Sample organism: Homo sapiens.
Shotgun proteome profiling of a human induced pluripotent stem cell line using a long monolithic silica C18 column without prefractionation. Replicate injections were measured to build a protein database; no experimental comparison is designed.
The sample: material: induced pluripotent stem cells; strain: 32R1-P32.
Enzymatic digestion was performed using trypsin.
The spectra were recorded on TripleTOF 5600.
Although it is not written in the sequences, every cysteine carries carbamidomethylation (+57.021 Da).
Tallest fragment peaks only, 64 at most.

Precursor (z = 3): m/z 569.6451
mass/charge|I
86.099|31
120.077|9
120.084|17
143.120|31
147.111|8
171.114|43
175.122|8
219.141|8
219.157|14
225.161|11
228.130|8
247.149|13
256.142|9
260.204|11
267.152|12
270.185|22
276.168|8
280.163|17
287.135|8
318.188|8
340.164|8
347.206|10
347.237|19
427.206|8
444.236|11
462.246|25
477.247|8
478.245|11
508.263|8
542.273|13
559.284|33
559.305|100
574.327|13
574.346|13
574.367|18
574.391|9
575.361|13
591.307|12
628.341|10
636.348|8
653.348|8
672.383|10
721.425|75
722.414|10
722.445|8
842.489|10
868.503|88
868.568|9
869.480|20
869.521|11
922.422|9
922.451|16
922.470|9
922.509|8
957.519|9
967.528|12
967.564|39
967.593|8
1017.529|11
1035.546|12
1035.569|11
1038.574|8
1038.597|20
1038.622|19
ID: LLGPNASPDGLIPWTR
Certainty: 99%
Formula: C78H123N21O22; Monoisotopic mass: 1705.9152 Da; Precursor error: -1.0 ppm; Bonds covered: 8 of 15; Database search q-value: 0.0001; From protein: Signal transducer and activator of transcription 1-alpha/beta (STAT1, P42224); Taxon: Homo sapiens; Precursor neutral mass: 1705.913 Da
What each peak is:
m/z 86.10: imm(L/I)
m/z 175.12: y1
m/z 276.17: y2
m/z 340.16: int. GPNA
m/z 444.24: y3-H2O
m/z 462.25: y3
m/z 542.27: y4-NH3
m/z 559.31: y4
m/z 672.38: y5
m/z 842.49: y7
m/z 922.47: b10
m/z 957.52: y8
m/z 1017.53: b11-H2O
m/z 1035.55: b11